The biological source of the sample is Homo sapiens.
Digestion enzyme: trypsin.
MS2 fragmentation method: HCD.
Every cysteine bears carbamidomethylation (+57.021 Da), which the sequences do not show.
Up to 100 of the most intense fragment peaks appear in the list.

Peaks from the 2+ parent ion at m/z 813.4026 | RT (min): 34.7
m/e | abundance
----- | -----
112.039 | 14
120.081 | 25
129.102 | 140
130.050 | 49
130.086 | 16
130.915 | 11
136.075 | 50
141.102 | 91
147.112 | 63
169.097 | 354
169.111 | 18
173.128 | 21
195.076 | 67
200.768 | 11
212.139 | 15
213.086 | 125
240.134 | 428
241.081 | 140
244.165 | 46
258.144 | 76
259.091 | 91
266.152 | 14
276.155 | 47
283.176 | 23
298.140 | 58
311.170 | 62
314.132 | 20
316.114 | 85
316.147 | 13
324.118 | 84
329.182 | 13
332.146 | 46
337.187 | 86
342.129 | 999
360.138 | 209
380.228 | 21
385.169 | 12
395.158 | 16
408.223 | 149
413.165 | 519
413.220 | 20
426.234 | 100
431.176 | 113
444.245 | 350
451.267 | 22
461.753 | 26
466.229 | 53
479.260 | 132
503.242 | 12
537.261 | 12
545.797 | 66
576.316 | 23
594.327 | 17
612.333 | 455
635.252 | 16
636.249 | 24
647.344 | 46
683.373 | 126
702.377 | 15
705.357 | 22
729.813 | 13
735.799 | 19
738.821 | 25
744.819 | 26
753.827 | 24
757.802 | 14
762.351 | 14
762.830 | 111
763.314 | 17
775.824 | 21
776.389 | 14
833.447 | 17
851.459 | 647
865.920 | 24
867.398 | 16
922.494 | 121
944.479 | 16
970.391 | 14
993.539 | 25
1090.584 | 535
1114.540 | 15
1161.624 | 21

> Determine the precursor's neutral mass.
1624.791 Da. Working: subtract the proton mass 1.00728 from the m/z, then multiply by 2.

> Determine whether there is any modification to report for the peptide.
Affirmative: oxidation on M1.

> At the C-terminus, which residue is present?
It is lysine (K).

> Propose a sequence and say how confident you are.
M[Oxidation]SETAPAAPAAAPPAEK [probable]

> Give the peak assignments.
129.102: y(1)-H2O
130.086: y(1)-NH3
147.112: y(1)
240.134: internal-APA
258.144: y(2)-H2O
266.152: internal-APP
276.155: y(2)
298.140: internal-PAE
311.170: internal-APAA
329.182: y(3)-H2O
337.187: internal-PAAP
408.223: internal-PAAPA
426.234: y(9)++
444.245: y(4)
461.753: y(10)++
479.260: internal-PAAPAA
545.797: y(12)++
594.327: y(6)-H2O
612.333: y(6)
683.373: y(7)
833.447: y(9)-H2O
851.459: y(9)
922.494: y(10)
993.539: y(11)
1090.584: y(12)
1161.624: y(13)

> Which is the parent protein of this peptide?
Histone H1.2 (H1-2, P16403), residues 1 to 17.

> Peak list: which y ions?
y1, y2, y4, y6, y7, y9, y10, y11, y12 and y13.